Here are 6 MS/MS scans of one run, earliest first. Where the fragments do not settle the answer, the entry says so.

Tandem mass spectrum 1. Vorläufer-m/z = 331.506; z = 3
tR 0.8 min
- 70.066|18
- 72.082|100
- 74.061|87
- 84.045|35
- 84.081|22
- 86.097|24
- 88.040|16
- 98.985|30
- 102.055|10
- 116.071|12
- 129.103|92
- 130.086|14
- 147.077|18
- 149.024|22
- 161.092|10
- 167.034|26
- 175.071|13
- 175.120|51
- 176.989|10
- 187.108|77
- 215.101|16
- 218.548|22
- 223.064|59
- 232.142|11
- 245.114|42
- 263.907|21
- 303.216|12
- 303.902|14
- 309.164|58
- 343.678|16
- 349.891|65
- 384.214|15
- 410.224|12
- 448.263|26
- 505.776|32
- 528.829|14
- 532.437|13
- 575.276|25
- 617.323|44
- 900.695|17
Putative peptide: none found
Precursor neutral mass: 991.496 Da

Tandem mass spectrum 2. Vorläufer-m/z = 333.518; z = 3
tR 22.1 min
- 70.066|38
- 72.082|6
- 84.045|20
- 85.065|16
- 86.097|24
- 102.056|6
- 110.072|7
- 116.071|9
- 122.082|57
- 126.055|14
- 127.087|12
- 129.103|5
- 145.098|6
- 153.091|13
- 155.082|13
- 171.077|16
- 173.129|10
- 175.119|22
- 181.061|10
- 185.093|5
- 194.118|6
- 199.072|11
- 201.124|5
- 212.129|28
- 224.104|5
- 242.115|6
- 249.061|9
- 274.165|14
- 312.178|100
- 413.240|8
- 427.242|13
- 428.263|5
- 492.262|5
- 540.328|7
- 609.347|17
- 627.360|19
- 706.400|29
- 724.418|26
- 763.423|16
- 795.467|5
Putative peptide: no reliable match
Precursor neutral mass: 997.532 Da

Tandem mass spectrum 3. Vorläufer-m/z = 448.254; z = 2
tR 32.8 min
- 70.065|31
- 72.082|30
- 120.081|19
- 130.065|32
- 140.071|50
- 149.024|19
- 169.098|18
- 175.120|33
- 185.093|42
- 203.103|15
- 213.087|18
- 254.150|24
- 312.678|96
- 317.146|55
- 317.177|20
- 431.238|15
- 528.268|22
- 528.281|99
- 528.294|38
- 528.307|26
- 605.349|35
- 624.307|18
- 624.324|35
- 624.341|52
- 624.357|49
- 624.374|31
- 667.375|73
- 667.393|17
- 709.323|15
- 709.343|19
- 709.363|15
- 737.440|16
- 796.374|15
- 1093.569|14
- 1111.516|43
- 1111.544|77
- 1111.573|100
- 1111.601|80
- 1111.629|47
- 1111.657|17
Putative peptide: not identified
Precursor neutral mass: 894.493 Da

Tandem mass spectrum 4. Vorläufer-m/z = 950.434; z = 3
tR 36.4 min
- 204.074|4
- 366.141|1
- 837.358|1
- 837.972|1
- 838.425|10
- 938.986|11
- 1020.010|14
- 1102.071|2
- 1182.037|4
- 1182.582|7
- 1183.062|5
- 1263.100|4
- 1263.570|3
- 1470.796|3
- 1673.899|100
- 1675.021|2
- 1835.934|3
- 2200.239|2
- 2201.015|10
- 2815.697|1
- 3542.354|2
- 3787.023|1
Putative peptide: no confident match
Precursor neutral mass: 2848.280 Da

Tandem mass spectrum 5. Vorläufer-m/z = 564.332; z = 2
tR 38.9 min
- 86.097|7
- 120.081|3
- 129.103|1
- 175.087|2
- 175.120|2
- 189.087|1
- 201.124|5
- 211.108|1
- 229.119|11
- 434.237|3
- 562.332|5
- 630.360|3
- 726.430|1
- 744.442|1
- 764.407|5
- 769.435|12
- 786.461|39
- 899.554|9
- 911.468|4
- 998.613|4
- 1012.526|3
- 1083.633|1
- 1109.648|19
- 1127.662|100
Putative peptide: EVIPTTVRGR
How sure: good, 90%
Formula: C48H86N16O15 | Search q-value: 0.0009 | Source protein: Solute carrier family 22 member 17 (SLC22A17, Q8WUG5) | Precursor neutral mass: 1126.649 Da
Labelled peaks: 86.097: imm L/I, 175.120: y1, 201.124: a2, 211.108: b2-H2O, 229.119: b2, 769.435: y7-NH3, 786.461: y7, 998.613: y9, 1127.662: parent

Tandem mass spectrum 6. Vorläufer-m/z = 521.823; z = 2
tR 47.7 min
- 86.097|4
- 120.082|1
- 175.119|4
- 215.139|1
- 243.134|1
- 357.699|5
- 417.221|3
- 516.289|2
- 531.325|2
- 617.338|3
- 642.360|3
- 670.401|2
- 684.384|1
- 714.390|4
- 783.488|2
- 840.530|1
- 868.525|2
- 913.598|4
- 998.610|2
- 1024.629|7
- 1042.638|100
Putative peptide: ELIRAITAR
How sure: good, 90%
Formula: C45H83N15O13 | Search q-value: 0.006 | Source protein: Microtubule-associated protein 9 (MAP9, Q49MG5) | Precursor neutral mass: 1041.631 Da
Labelled peaks: 86.097: imm L/I, 175.119: y1, 215.139: a2, 243.134: b2, 531.325: y5, 670.401: y6-NH3, 783.488: y7-NH3, 840.530: a8, 868.525: b8, 913.598: y8, 1042.638: parent

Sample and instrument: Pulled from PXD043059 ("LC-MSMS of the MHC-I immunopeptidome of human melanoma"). The sample is from Homo sapiens. Recorded for this sample: extract: MHC class I immunoprecipitated peptides. The peptides were not produced by a protease digestion step. Recorded on orbitrap.